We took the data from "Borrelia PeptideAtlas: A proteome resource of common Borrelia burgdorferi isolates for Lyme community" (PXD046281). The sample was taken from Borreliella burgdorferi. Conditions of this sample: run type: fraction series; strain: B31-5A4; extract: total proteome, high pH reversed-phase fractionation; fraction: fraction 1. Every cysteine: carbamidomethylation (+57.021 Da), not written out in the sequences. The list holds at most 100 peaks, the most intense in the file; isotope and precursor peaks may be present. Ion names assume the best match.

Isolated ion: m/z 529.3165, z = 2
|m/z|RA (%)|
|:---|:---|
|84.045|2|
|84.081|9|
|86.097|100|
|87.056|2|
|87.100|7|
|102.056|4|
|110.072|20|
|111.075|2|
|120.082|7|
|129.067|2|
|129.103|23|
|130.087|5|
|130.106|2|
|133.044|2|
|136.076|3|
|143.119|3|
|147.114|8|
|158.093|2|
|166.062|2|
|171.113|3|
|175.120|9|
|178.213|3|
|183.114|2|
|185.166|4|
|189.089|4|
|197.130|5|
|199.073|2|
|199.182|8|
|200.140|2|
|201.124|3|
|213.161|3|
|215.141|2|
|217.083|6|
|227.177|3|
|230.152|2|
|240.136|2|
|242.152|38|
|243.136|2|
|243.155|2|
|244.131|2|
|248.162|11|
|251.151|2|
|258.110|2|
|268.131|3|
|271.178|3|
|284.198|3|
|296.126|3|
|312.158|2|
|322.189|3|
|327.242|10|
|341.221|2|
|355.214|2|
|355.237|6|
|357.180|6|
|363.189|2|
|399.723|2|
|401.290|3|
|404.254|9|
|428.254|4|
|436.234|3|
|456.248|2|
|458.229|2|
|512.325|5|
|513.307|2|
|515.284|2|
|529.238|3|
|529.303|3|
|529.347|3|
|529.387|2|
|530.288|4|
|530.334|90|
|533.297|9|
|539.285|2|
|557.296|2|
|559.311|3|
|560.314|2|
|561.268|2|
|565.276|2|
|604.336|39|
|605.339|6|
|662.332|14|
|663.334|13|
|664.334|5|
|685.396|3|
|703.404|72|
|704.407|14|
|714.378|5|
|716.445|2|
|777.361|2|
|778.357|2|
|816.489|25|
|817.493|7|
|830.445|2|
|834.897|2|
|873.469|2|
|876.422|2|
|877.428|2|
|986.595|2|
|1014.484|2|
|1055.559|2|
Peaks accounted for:
84.081  K-NH3 immonium
86.097  L/I immonium
87.056  N immonium
87.100  L/I immonium isotope
129.103  y_1-H2O
130.087  y_1-NH3
130.106  y_1-H2O isotope
143.119  int. LG-CO
147.114  y_1
171.113  int. LG
200.140  y_2-H2O
201.124  y_2-NH3
242.152  b_3
243.155  b_3 isotope
271.178  int. IR[Deamidated]
284.198  int. LGI
327.242  a_4
355.237  b_4
428.254  y_8-H2O 2+
512.325  b_5
685.396  y_6-H2O
703.404  y_6
704.407  y_6 isotope
816.489  y_7
817.493  y_7 isotope
986.595  y_9
ID: ALGIR[Deamidated]INTAK
P(correct): 75%
Other candidates: ALGIRIN[Deamidated]TAK (5%)
The fragments leave the site open.
Observed mass: 1056.618 Da